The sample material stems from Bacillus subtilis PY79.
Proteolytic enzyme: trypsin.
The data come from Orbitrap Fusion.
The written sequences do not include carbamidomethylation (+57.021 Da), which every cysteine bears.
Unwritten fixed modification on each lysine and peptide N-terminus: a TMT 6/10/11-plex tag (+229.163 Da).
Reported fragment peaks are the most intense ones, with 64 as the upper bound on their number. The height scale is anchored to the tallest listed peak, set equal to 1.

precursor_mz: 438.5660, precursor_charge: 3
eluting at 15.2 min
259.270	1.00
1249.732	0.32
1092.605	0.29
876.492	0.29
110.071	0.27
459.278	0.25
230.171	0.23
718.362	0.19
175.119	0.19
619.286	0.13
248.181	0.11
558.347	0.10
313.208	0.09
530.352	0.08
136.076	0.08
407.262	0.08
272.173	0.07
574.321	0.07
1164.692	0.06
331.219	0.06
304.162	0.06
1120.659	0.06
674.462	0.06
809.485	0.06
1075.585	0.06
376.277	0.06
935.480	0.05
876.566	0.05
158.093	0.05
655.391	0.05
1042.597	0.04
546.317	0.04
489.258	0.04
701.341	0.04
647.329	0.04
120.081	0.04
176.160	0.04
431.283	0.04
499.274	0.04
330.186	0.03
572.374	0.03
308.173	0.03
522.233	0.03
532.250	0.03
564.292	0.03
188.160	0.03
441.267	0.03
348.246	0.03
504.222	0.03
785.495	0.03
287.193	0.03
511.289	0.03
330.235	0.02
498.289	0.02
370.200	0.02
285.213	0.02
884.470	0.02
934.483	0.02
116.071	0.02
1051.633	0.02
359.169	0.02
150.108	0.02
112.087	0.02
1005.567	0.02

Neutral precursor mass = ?
Evaluating 3 × (m/z − 1.00728) gives 1312.676 Da.

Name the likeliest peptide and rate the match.
  TQVHPW(+31.99)ER (confidence 0.90)

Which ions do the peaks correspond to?
110.071 imm. H, 112.087 imm. R-NH3, 158.093 y1-NH3, 175.119 y1, 230.171 cleaved tag, 304.162 y2, 331.219 b1, 431.283 a2, 441.267 b2-H2O, 459.278 b2, 504.222 y3-H2O, 522.233 y3, 530.352 a3, 558.347 b3, 619.286 y4

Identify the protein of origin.
Glutamine synthetase (glnA, P12425), residues 430 to 437.

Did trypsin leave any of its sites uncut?
Count: 0.

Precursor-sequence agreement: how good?
The theoretical m/z is 438.5648, which gives an error of +2.6 ppm.